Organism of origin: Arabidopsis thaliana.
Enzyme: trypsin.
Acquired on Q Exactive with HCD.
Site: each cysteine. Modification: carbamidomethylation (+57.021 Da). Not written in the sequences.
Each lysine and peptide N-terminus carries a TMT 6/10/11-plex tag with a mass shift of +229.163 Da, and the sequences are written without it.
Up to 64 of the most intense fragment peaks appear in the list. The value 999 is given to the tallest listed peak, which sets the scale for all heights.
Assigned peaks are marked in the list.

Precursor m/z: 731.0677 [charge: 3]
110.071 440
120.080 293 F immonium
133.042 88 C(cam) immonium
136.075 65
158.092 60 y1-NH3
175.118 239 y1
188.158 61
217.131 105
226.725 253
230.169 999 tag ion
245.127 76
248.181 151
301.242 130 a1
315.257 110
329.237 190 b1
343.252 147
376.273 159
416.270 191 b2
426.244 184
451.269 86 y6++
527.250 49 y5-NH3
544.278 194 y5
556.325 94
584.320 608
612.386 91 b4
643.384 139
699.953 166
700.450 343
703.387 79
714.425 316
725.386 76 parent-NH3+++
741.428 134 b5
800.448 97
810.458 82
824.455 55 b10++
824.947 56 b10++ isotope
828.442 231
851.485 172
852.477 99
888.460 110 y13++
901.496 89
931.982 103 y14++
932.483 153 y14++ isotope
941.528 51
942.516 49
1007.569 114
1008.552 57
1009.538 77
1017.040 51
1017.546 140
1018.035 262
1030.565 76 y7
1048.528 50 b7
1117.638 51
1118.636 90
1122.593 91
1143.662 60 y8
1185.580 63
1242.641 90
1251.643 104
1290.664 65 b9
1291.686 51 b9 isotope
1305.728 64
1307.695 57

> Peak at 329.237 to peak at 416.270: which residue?
The separation is 87.033, consistent with serine (S) at residue mass 87.032.

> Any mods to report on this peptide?
The answer is no.

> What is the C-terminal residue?
It is arginine (R).

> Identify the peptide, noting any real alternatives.
VSPVECFLEKPNTGR
Match probability: 99%
Other contenders: none

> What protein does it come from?
Kinesin-like protein KIN-14A (KIN14A, Q9LX99), residues 818 to 832 (shared; other genes: 4).